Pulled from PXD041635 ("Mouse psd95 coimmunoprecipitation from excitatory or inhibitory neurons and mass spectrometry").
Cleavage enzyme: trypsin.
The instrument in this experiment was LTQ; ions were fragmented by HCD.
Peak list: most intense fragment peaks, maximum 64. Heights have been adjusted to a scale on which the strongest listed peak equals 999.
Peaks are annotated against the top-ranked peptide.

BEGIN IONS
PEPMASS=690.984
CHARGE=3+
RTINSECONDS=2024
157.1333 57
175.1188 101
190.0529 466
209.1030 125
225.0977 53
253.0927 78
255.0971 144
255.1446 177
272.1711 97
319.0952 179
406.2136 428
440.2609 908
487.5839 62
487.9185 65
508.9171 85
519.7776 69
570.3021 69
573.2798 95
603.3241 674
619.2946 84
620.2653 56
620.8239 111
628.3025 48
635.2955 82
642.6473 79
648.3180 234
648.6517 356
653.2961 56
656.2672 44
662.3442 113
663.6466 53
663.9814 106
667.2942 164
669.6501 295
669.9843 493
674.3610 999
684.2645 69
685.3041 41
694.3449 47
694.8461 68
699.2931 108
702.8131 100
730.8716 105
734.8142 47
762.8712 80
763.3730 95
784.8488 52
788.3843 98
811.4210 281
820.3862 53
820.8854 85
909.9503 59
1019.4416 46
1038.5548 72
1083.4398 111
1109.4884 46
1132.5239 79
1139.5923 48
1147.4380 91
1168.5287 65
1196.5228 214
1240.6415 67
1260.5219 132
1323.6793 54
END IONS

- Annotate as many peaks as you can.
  [(674.3610, "y6"), (440.2609, "y4"), (603.3241, "y5"), (669.9843, "precursor-CH4SO^3+ M+1"), (190.0529, "b1"), (406.2136, "y7^2+"), (669.6501, "precursor-CH4SO^3+"), (811.4210, "y7"), (1196.5228, "b11-CH4SO"), (319.0952, "b2"), (255.1446, "y2-NH3"), (255.0971, "b2-CH4SO"), (1260.5219, "b11"), (209.1030, "HA internal"), (662.3442, "y13-CH4SO^2+"), (620.8239, "y12^2+"), (1083.4398, "b10-CH4SO"), (699.2931, "b12^2+"), (730.8716, "y14-CH4SO^2+"), (175.1188, "y1"), (788.3843, "y15-CH4SO^2+"), (272.1711, "y2"), (763.3730, "y14^2+ M+1"), (1147.4380, "b10"), (820.8854, "y15^2+ M+1"), (762.8712, "y14^2+"), (253.0927, "DH internal"), (1038.5548, "y10"), (519.7776, "y10^2+"), (570.3021, "y11^2+"), (684.2645, "b5"), (694.8461, "y13^2+ M+1"), (1240.6415, "y12"), (620.2653, "b5-CH4SO"), (1323.6793, "y13-CH4SO"), (225.0977, "DH-CO internal"), (820.3862, "y15^2+"), (1139.5923, "y11"), (694.3449, "y13^2+"), (734.8142, "b13^2+"), (656.2672, "a5"), (685.3041, "precursor-NH3^3+")]

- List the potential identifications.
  {"(+42.01)-M(+15.99)ELDHM(+15.99)TTGGLHAYPAPR": 0.99}

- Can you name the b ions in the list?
  b1, b2, b5, b10, b11, b12 and b13.

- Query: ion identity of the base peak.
  Peak m/z 674.3610 -> y6: the last 6 residues (AYPAPR), charge 1+.